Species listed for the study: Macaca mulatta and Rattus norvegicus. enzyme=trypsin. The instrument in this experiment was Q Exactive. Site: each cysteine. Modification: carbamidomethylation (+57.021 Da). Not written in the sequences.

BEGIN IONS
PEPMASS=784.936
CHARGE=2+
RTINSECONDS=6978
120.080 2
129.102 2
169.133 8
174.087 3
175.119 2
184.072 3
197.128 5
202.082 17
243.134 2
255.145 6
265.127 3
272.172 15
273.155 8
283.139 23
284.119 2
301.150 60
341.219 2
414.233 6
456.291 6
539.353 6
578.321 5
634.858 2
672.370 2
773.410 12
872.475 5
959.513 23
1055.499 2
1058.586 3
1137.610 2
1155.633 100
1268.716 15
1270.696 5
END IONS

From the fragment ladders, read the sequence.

Taking the precursor at m/z 784.936 with its charge of 2+, we get a neutral mass of 1567.857 Da.

y series from the C-terminal end, starting value H2O + H+ (19.018):
y1 175.119: +156.101 = R
y2 272.172: +97.053 = P
y4 456.291: +184.119 = possibly A + L/I (order not shown)
y6 672.370: +216.079 = possibly D + T, or E + S (order not shown)
y7 773.410: +101.040 = T
y8 872.475: +99.065 = V
y9 959.513: +87.038 = S
y10 1058.586: +99.073 = V
y11 1155.633: +97.047 = P
y12 1268.716: +113.083 = L/I
MH+ exceeds the last y ion by 300.15, corresponding to a gap (residues unknown)

Starting from a proton (1.007), the b series reads from the N-terminus:
b2 202.082: +201.075 = possibly N + S (order not shown)
b3 301.150: +99.068 = V
b4 414.233: +113.083 = L/I

Putting the steps together: <gap 201.075>VLPVSVT<gap 216.079><gap 184.119>PR. This is not a full sequence. I and L are not distinguished.

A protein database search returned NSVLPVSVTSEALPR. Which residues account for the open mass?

The gap of 201.075 is NS, calculated 201.075.
The gap of 216.079 is SE, calculated 216.075.
The gap of 184.119 is AL, calculated 184.121.
The peptide's calculated mass is 1567.857 Da.

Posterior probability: 99%
Ions assigned: 175.12 is y1+ | 272.17 is y2+ | 456.29 is y4+ | 672.37 is y6+ | 773.41 is y7+ | 872.48 is y8+ | 959.51 is y9+ | 1058.59 is y10+ | 1155.63 is y11+ | 578.32 is y11++ | 1268.72 is y12+ | 634.86 is y12++ | 202.08 is b2+ | 301.15 is b3+ | 414.23 is b4+ | 255.15 is y2-NH3+ | 184.07 is b2-H2O+ | 283.14 is b3-H2O+ | 174.09 is a2+ | 273.16 is a3+ | 169.13 is int PV-CO | 197.13 is int PV